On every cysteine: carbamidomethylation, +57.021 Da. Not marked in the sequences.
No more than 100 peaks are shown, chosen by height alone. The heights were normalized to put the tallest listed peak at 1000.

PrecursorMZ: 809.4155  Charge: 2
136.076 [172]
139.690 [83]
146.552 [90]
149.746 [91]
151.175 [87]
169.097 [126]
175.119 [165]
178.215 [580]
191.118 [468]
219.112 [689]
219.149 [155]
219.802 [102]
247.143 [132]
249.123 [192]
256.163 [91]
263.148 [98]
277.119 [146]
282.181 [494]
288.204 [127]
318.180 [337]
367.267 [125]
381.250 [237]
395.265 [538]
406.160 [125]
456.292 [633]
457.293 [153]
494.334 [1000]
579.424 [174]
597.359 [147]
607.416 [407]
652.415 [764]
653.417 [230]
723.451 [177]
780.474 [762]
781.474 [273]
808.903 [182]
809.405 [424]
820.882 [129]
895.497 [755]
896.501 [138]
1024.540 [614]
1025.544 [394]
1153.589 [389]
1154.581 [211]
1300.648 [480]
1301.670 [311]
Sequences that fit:
#1 AFVFEEDGAPVPALR	very strong, 99%
Modified residues: none
Elemental formula: C75H112N18O22
Calculated mass: 1616.8199 Da
Backbone bonds with an ion: 11 of 14
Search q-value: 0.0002
Protein's organism: Homo sapiens
Neutral mass: 1616.816 Da
Interpreted peaks:
175.119  y(1)
288.204  y(2)
456.292  y(4)
652.415  y(6)
723.451  y(7)
780.474  y(8)
895.497  y(9)
1024.540  y(10)
1153.589  y(11)
1300.648  y(12)
219.112  b(2)
318.180  b(3)
191.118  a(2)
169.097  int AP
219.149  int FV-CO
247.143  int FV
249.123  int FE-CO
277.119  int FE
282.181  int PAL
381.250  int VPAL
406.160  int FEE
457.293  y(4) iso1
653.417  y(6) iso1
781.474  y(8) iso1
896.501  y(9) iso1
1025.544  y(10) iso1

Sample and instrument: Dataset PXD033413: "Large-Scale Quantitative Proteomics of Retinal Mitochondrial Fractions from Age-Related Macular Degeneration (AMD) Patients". Taxon: Homo sapiens. Digestion of the proteins employed trypsin. The peptides were measured on Orbitrap Fusion Lumos.